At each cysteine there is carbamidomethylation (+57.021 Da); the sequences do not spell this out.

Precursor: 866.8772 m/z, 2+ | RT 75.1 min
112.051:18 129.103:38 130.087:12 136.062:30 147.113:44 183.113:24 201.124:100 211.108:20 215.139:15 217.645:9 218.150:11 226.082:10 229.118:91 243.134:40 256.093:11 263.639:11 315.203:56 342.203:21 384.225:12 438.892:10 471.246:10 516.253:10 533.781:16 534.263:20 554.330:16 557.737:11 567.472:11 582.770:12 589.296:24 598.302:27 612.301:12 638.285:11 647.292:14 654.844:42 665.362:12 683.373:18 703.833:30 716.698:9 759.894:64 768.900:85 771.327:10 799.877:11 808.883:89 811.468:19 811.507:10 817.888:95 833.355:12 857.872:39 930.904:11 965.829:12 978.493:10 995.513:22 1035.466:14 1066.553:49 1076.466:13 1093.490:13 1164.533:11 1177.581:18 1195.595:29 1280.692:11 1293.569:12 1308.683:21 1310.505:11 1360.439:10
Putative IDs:
1. EVIEAS(ph)DKEGLS(ph)PAK: very strong, 99%
Molecular formula: C67H115N17O32P2 | Theoretical neutral mass: 1731.7369 Da | Error: +1.7 ppm | Matched intensity: 47% | Backbone bonds with an ion: 6 of 14 | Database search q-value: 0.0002 | Neutral mass: 1731.740 Da | Order not fixed by the main ion series: E1-V2, A5-S12
Marked peaks: 147.113 is y1, 218.150 is y2, 315.203 is y3, 229.118 is b2, 342.203 is b3, 471.246 is b4, 129.103 is y1-H2O, 130.087 is y1-NH3, 384.225 is y4-H3PO4, 554.330 is y6-H3PO4, 683.373 is y7-H3PO4, 811.468 is y8-H3PO4, 1093.490 is y10-H3PO4, 1164.533 is y11-H3PO4, 582.770 is y11-H3PO4++, 1293.569 is y12-H3PO4, 647.292 is y12-H3PO4++, 703.833 is y13-H3PO4++, 211.108 is b2-H2O, 201.124 is a2, 817.888 is parent-H3PO4++, 857.872 is parent-H2O++, 215.139 is int(IE-CO), 243.134 is int(IE)

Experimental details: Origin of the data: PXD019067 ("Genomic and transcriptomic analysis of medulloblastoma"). The specimen is from Mus musculus. The study asks how loss of the nuclear-envelope phosphatase CTDNEP1 drives MYC-amplified medulloblastoma. Label-free phosphoproteomics compared primary cerebellar neural progenitor cells from Ctdnep1 conditional knockout mice with control mice to find candidate CTDNEP1 substrates. Primary cerebellar neural progenitor cells, trypsin digestion, phosphopeptide analysis; nano-LC (EASY-nLC 1200, PepMap C18, 260 min gradient) on Orbitrap Fusion Lumos, data-dependent HCD MS/MS, label-free; PEAKS Studio 8.5. Experimental condition: material: cerebellar neural progenitor cells (primary culture); extract: phosphopeptides. Protein digestion was performed with trypsin.